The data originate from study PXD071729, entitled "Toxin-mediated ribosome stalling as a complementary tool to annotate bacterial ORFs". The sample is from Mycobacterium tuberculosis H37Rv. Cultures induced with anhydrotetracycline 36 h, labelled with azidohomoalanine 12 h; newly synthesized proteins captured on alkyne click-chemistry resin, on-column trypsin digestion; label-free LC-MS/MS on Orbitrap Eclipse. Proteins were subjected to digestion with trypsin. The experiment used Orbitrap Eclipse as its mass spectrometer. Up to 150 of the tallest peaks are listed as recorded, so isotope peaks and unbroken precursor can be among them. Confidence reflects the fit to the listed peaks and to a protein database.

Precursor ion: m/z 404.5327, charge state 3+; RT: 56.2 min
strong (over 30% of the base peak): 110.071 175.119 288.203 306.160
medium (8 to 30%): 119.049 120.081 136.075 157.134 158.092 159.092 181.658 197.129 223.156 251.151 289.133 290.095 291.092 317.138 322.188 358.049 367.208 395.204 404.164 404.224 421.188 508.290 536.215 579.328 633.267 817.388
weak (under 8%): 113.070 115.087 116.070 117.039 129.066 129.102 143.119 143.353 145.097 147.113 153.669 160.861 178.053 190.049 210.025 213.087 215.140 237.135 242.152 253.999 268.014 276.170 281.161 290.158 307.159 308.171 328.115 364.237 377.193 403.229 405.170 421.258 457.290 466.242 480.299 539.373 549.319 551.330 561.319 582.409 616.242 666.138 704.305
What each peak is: 306.16 y2; 175.12 y1; 110.07 Imm-H; 536.22 y4; 633.27 y5; 251.15 internal LH; 395.20 b4; 421.19 y3; 322.19 internal HLA; 579.33 b6; 317.14 y5^2; 508.29 b5; 158.09 y1-17; 223.16 internal LH-28; 817.39 y7; 289.13 y2-17; 367.21 a4; 561.32 b6-18; 328.12 internal PDD; 704.31 y6; 364.24 internal LHL; 213.09 internal PD; 551.33 a6; 616.24 y5-17; 377.19 b4-18; 281.16 b6-18^2
Peptide candidates:
* GSLHLAPDDMR, 99%
Modifications: none
Precursor mass error: -0.2 ppm
Bond coverage: 7 of 10
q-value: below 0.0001
From protein: NAD kinase (ppnK, P9WHV7)
Protein's organism: Mycobacterium tuberculosis